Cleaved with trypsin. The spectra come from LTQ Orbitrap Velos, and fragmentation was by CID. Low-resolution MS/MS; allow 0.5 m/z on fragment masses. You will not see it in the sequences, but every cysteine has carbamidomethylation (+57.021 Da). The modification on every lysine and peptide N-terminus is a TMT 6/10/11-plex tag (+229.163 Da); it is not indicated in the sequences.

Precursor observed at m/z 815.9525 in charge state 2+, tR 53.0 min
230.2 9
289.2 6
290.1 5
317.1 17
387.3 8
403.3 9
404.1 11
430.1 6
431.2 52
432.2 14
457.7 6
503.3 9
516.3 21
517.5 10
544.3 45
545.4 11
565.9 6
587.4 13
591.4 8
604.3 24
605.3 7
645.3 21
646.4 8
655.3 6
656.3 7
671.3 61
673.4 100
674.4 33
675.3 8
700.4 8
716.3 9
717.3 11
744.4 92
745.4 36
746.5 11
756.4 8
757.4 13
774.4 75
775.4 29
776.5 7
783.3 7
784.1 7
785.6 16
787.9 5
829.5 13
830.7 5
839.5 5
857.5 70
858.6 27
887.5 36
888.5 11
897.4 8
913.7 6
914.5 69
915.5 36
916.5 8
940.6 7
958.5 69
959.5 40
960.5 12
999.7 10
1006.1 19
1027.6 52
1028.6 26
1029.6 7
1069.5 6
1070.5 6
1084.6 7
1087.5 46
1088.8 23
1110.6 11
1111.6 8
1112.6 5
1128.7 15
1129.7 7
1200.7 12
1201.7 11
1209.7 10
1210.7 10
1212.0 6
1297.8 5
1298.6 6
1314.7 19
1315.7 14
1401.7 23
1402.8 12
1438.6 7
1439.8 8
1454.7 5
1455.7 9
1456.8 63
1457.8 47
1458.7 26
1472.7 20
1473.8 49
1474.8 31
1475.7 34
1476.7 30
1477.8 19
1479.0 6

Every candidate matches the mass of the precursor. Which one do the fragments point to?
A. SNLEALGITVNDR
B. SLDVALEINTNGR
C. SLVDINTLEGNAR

A - SNLEALGITVNDR.

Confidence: 0.99
Matched peaks:
ion	m/z
a1	289.2
b1	317.1
a2	403.3
y3	404.1
b2	431.2
b2 13C	432.2
y4	503.3
a3	516.3
b3	544.3
b3 13C	545.4
y5-NH3	587.4
y5	604.3
y5 13C	605.3
a4	645.3
b4-H2O	655.3
b4-NH3	656.3
b4	673.4
b4 13C	674.4
y6-NH3	700.4
a5	716.3
y6	717.3
b5	744.4
b5 13C	745.4
y7-H2O	756.4
y7-NH3	757.4
y7	774.4
y7 13C	775.4
a6	829.5
b6-H2O	839.5
b6	857.5
b6 13C	858.6
y8	887.5
y8 13C	888.5
b7-NH3	897.4
b7	914.5
b7 13C	915.5
y9-H2O	940.6
y9	958.5
y9 13C	959.5
b8	1027.6
b8 13C	1028.6
y10-H2O	1069.5
y10	1087.5
b9-H2O	1110.6
b9	1128.7
b9 13C	1129.7
y11	1200.7
y11 13C	1201.7
b10-H2O	1209.7
y12-NH3	1297.8
y12	1314.7
y12 13C	1315.7
b12-H2O	1438.6
b12-NH3	1439.8
b12	1456.8
b12 13C	1457.8